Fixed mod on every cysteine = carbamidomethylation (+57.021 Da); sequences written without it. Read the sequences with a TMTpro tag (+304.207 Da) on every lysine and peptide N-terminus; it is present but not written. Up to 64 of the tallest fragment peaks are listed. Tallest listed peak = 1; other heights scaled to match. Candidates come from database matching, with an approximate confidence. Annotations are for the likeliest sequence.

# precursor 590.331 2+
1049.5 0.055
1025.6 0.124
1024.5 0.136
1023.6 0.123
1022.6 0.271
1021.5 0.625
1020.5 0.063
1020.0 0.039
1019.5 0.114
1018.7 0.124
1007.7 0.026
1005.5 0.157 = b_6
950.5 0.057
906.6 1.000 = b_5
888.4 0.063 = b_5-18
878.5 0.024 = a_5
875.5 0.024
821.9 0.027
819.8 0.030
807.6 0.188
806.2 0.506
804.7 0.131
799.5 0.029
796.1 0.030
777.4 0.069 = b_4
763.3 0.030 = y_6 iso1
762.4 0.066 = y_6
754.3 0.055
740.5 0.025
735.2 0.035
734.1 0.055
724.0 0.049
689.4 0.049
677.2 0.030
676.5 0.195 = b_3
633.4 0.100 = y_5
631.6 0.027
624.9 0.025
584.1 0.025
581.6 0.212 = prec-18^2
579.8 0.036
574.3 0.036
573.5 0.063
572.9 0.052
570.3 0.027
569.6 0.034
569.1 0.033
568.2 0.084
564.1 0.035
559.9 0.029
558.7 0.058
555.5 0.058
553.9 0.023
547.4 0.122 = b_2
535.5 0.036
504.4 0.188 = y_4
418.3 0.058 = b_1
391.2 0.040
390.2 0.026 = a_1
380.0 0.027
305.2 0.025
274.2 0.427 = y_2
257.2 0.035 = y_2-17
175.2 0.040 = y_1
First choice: LEETEVR (99%)
Modified residues: only the fixed ones; Monoisotopic mass: 1178.6468 Da; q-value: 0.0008; From protein: Cell cycle and apoptosis regulator protein 2 (Ccar2, Q8VDP4); Location: 667-673; Organism: Mus musculus; Neutral mass: 1178.647 Da; Order taken from the database: none

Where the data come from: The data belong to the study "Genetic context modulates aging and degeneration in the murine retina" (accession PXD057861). The material is from Mus musculus. Experimental condition: material: retina; mixed conditions: nine mouse strains at 4, 12 and 18 months, both sexes, plus pooled carrier channel. Peptides were generated by digestion with trypsin. MS2 spectra: CID, acquired on Orbitrap Eclipse. MS2 resolution: low (0.5 m/z tolerance).